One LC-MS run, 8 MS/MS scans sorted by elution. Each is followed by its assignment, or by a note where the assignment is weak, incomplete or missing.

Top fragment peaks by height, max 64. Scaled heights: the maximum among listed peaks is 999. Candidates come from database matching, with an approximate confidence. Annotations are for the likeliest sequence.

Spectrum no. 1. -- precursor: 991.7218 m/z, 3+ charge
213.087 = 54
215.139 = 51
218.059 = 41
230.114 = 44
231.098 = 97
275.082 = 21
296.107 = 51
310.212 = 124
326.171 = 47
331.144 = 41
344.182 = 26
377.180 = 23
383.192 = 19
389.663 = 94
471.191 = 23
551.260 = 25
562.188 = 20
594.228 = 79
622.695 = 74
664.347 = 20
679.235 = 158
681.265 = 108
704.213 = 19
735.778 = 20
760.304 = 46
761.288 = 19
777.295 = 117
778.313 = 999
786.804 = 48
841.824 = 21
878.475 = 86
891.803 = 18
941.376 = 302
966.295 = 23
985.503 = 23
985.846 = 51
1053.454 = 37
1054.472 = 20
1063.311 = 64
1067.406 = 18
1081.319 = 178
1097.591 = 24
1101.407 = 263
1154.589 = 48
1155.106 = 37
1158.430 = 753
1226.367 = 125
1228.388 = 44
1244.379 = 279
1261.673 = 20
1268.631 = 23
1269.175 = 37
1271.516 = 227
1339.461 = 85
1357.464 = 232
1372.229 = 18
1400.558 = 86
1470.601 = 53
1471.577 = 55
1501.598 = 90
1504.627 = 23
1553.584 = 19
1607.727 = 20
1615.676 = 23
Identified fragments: 377.180 -> y3, 594.228 -> y5, 681.265 -> y6, 778.313 -> y7, 389.663 -> y7^2+, 941.376 -> y8, 471.191 -> y8^2+, 1101.407 -> y9, 1158.430 -> y10, 1271.516 -> y11, 1400.558 -> y12, 1501.598 -> y13, 562.188 -> b5, 966.295 -> b8, 1081.319 -> b9, 1244.379 -> b10, 1357.464 -> b11, 760.304 -> y7-H2O, 761.288 -> y7-NH3, 704.213 -> b6-H2O, 1063.311 -> b9-H2O, 1226.367 -> b10-H2O, 1339.461 -> b11-H2O, 1553.584 -> b13-H2O, 213.087 -> int(TE-H2O), 215.139 -> int(LT), 218.059 -> int(GC[Carbamidomethyl]), 231.098 -> int(TE), 275.082 -> int(C[Carbamidomethyl]N), 326.171 -> int(LTE-H2O), 331.144 -> int(LGC[Carbamidomethyl]), 344.182 -> int(LTE)
Sequence: EGTC[Carbamidomethyl]NC[Carbamidomethyl]EDDYLLTELGC[Carbamidomethyl]YPSGC[Carbamidomethyl]SDR picked at isotope +2
Certainty: secure, 98%
PTMs: carbamidomethylation on C4, carbamidomethylation on C6, carbamidomethylation on C17 and carbamidomethylation on C22
Elemental formula: C118H179N33O49S4
Share of listed intensity explained: 76%
Protein: Tenascin-like protein (GL50803_0095162, A8BZA2)
Location: 46-70

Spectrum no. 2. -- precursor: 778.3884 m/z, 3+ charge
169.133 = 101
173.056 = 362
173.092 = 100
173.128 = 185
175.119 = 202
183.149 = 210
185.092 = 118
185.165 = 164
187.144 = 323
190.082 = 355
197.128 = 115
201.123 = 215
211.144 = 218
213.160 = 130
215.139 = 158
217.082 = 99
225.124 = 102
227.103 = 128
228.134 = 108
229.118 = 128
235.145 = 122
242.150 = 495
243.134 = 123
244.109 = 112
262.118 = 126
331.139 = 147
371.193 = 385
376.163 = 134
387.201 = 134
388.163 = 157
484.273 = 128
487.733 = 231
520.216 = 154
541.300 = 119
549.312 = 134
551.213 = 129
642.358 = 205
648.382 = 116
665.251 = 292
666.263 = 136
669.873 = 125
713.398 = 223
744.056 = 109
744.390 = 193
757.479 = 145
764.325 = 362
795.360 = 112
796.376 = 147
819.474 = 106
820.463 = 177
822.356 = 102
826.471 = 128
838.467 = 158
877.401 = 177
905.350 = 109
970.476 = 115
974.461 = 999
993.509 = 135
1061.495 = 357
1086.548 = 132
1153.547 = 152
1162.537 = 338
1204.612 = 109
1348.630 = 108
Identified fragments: 551.213 -> y4, 665.251 -> y5, 764.325 -> y6, 877.401 -> y7, 974.461 -> y8, 487.733 -> y8^2+, 1061.495 -> y9, 1162.537 -> y10, 242.150 -> b2, 371.193 -> b3, 484.273 -> b4, 541.300 -> b5, 838.467 -> b8, 225.124 -> b2-NH3, 820.463 -> b8-H2O
Sequence: IQELGPSIFNATSPLVNC[Carbamidomethyl]EDK picked at isotope +1
Certainty: secure, 99%
PTMs: carbamidomethylation on C18
Elemental formula: C101H162N26O35S
Share of listed intensity explained: 37%
Protein: inorganic diphosphatase (GL50803_008074, A8B5T0)
Location: 551-571

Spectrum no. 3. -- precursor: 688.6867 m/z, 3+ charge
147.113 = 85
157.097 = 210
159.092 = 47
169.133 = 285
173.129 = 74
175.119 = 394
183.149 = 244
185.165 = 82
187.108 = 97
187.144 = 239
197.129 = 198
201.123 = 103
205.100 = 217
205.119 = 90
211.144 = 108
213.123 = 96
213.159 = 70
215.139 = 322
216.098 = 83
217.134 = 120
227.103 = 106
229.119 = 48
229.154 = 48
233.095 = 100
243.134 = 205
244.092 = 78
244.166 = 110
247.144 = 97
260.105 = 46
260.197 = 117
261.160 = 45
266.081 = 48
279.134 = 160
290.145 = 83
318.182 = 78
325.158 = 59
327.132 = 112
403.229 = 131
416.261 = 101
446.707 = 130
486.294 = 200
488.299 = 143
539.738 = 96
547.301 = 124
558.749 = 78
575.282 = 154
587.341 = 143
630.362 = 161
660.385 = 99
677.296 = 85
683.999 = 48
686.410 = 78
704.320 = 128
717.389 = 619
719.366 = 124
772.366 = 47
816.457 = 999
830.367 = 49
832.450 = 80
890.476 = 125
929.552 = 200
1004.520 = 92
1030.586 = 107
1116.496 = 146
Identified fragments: 175.119 -> y1, 290.145 -> y2, 403.229 -> y3, 630.362 -> y5, 717.389 -> y6, 816.457 -> y7, 929.552 -> y8, 1030.586 -> y9, 233.095 -> b2, 677.296 -> b6, 772.366 -> b7-H2O, 1116.496 -> b10-H2O, 205.100 -> a2
Sequence: TMQSQTLDQTIVSNILDR picked at isotope +1
Certainty: secure, 99%
PTMs: none
Elemental formula: C85H147N25O32S
Share of listed intensity explained: 36%
Protein: Uncharacterized protein (GL50803_0015251, A8BP44)
Location: 80-97

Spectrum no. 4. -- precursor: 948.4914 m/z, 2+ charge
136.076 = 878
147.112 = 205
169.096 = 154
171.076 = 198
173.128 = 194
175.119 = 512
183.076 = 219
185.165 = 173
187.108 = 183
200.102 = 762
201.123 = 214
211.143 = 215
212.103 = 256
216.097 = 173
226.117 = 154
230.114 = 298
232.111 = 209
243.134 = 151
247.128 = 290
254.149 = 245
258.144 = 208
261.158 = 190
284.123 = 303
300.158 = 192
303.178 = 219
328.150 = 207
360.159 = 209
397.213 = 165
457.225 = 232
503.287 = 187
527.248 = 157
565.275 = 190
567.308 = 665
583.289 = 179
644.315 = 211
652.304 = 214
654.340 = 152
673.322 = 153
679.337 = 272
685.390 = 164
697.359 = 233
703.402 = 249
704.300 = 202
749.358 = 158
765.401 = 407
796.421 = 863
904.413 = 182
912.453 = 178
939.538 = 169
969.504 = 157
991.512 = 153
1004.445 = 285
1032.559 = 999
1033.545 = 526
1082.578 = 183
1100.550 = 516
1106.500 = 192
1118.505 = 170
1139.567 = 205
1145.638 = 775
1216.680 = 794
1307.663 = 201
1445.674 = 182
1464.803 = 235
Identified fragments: 147.112 -> y1, 503.287 -> y4, 703.402 -> y6, 1032.559 -> y9, 1145.638 -> y10, 1216.680 -> y11, 200.102 -> b2, 749.358 -> b7, 258.144 -> y2-H2O, 685.390 -> y6-H2O, 183.076 -> b2-NH3, 136.076 -> Y immonium
Sequence: AQYDSLAISLESLNIEK picked at isotope +2
Certainty: favoured, 75%
Not ruled out: something unlisted, outside chance, 25%

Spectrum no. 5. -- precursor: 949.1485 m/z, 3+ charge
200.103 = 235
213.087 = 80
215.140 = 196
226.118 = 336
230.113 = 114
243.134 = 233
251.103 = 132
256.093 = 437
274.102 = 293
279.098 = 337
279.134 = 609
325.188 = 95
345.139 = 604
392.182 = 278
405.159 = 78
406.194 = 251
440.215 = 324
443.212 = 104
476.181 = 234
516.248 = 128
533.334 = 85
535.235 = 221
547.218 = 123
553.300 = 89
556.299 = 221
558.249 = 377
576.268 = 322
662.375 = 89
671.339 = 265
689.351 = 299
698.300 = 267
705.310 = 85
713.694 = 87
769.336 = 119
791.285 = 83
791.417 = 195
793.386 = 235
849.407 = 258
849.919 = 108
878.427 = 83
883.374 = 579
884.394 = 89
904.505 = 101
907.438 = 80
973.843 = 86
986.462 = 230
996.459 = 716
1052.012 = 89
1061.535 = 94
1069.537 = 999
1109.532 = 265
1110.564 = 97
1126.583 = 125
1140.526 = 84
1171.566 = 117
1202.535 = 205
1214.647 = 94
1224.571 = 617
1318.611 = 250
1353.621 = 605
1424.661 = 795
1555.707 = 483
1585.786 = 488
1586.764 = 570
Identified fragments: 849.407 -> y8, 986.462 -> y9, 1171.566 -> y11, 1318.611 -> y12, 1585.786 -> y15, 793.386 -> y15^2+, 849.919 -> y16^2+, 907.438 -> y17^2+, 1069.537 -> y20^2+, 279.098 -> b2, 392.182 -> b3, 576.268 -> b5-H2O, 689.351 -> b6-H2O, 251.103 -> a2, 325.188 -> int(PQV), 440.215 -> int(PQVD), 553.300 -> int(PQVDL)
Sequence: DYITTLPQVDLPAVFGQHSNSEVASR picked at isotope +1
Certainty: probable, 90%
PTMs: none
Elemental formula: C125H194N34O42
Share of listed intensity explained: 28%
Protein: Dynein heavy chain (GL50803_0094440, A0A644F4K5)
Location: 5199-5224

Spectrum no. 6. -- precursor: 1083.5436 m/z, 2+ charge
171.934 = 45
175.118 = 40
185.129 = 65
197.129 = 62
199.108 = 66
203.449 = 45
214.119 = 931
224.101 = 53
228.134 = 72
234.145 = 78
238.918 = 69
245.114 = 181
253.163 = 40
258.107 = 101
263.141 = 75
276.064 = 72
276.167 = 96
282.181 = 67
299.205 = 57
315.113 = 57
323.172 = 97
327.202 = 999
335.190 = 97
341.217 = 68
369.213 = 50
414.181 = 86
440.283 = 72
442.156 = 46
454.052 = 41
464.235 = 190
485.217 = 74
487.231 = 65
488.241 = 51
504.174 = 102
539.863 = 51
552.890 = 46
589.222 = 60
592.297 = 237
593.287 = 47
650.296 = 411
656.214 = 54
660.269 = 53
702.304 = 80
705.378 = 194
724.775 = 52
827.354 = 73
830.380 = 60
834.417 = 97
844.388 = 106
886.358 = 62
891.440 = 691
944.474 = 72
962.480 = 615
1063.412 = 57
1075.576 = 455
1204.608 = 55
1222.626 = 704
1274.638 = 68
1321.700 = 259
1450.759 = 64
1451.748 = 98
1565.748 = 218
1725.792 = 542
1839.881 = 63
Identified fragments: 234.145 -> y2, 335.190 -> y3, 464.235 -> y4, 592.297 -> y5, 705.378 -> y6, 834.417 -> y7, 891.440 -> y8, 962.480 -> y9, 1075.576 -> y10, 1222.626 -> y11, 1321.700 -> y12, 1450.759 -> y13, 1565.748 -> y14, 1725.792 -> y15, 214.119 -> b2, 327.202 -> b3, 440.283 -> b4, 844.388 -> b7, 1274.638 -> b11, 944.474 -> y9-H2O, 1204.608 -> y11-H2O, 827.354 -> b7-NH3, 299.205 -> a3, 185.129 -> int(LA), 228.134 -> int(NL), 258.107 -> int(QE), 276.064 -> int(C[Carbamidomethyl]D), 341.217 -> int(NLI), 504.174 -> int(C[Carbamidomethyl]DEV)
Sequence: VNLIC[Carbamidomethyl]DEVFLAGEIQETSK picked at isotope +1
Certainty: secure, 99%
PTMs: carbamidomethylation on C5
Elemental formula: C94H153N23O33S
Share of listed intensity explained: 74%
Protein: AP complex subunit sigma (GL50803_005328, E2RTT5)
Location: 110-128

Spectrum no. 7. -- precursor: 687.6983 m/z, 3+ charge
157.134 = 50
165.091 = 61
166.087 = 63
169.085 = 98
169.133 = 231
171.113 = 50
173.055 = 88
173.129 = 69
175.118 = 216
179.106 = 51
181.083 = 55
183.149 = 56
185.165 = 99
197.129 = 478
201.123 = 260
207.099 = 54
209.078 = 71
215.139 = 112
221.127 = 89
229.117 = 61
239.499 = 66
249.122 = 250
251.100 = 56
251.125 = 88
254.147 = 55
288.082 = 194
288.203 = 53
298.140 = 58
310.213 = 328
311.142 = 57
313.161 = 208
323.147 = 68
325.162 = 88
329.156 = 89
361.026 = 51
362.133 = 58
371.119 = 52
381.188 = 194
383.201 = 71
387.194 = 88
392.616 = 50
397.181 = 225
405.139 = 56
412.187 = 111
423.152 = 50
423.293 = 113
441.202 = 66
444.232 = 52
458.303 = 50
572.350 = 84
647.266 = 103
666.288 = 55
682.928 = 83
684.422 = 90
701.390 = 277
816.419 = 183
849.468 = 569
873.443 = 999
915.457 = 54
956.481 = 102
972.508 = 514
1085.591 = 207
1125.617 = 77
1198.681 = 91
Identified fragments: 175.118 -> y1, 288.203 -> y2, 458.303 -> y4, 572.350 -> y5, 701.390 -> y6, 816.419 -> y7, 873.443 -> y8, 972.508 -> y9, 1085.591 -> y10, 1198.681 -> y11, 173.055 -> b2, 288.082 -> b3, 647.266 -> b6-H2O, 310.213 -> int(IPV), 423.293 -> int(IPVI)
Sequence: GDDYTIPVILVGDENGILR picked at isotope +2
Certainty: secure, 99%
PTMs: none
Elemental formula: C91H147N23O31
Share of listed intensity explained: 40%
Protein: WD40 repeat protein (GL50803_0015581, A8B9E8)
Location: 229-247

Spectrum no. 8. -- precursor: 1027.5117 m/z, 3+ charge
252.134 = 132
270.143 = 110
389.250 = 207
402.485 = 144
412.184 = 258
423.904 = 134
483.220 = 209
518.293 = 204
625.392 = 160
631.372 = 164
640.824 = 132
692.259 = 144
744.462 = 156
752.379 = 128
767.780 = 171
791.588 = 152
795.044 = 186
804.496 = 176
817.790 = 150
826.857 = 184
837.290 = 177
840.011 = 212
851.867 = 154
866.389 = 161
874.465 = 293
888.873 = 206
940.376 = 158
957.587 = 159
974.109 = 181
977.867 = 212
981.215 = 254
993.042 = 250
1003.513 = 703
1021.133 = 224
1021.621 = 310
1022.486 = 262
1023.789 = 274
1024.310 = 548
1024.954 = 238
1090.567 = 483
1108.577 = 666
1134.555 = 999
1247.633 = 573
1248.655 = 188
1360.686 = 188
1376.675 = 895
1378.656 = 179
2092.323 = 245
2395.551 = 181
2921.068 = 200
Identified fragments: 389.250 -> y3, 518.293 -> y4, 631.372 -> y5, 874.465 -> y7, 1003.513 -> y8, 1134.555 -> y9, 1247.633 -> y10, 1376.675 -> y11, 1108.577 -> b10, 1090.567 -> b10-H2O, 412.184 -> int(EPGQ), 483.220 -> int(PGQEA)
Sequence: ESLAHLIQSEPGQEAIELMENELETLR picked at isotope +1
Certainty: probable, 85%
Not ruled out: something unlisted, outside chance, 15%
PTMs: none
Elemental formula: C131H215N35O48S
Share of listed intensity explained: 43%
Protein: Intraflagellar transport protein 81 (GL50803_0015428, A8B296)
Location: 296-322

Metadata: The sample originates from Giardia lamblia ATCC 50803. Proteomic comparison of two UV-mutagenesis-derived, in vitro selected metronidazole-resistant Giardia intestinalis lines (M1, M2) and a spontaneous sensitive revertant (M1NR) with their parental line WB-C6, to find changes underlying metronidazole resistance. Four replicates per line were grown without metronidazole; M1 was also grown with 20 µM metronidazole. Sample conditions: material: trophozoite cells; medium: TYI-S-33; strain: WB-C6; genotype: parental, metronidazole sensitive. Proteins were cut into peptides with trypsin. Data were collected with HCD fragmentation on Q Exactive Plus.